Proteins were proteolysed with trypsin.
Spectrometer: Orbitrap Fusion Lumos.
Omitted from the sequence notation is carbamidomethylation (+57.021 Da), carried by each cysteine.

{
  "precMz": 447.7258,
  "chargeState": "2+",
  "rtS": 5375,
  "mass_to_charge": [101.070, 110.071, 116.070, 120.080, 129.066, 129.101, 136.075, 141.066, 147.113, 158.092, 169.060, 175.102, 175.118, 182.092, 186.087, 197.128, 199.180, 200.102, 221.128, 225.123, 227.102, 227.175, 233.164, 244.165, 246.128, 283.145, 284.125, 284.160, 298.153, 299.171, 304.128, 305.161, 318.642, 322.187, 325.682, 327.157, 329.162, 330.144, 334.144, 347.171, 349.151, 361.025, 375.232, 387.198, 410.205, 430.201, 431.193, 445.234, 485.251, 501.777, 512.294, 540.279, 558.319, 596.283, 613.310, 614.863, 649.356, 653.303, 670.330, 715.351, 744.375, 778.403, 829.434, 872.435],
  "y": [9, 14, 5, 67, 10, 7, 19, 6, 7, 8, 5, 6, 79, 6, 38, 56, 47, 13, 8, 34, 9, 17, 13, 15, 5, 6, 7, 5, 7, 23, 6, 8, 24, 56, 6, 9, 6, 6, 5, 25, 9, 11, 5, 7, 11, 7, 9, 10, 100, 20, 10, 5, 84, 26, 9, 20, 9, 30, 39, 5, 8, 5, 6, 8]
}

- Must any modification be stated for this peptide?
  Yes, the peptide carries cyclisation to pyroglutamate on the N-terminus.

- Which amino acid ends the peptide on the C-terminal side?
  Arginine, R.

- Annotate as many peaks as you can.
  101.070 Q immonium, 120.080 F immonium, 136.075 Y immonium, 158.092 y1-NH3, 175.118 y1, 186.087 int GQ, 197.128 a2, 225.123 b2, 299.171 int LGQ, 305.161 y2-NH3, 322.187 y2, 327.157 y5-NH3++, 349.151 int GQY, 410.205 b4, 485.251 y3, 596.283 y4-NH3, 613.310 y4, 653.303 y5-NH3, 670.330 y5

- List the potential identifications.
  {"(-17.03)-QLGQYFR": "99%"}

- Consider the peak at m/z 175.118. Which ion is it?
  The annotation at m/z 175.118 is y1, which stands for the last residue (R), charge 1+.

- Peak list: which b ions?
  b2 and b4.

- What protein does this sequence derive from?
  Carbonic anhydrase 14 (CA14, Q9ULX7), residues 205 to 211.

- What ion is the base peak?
  m/z 485.251: y3, the last 3 residues (YFR), charge 1+.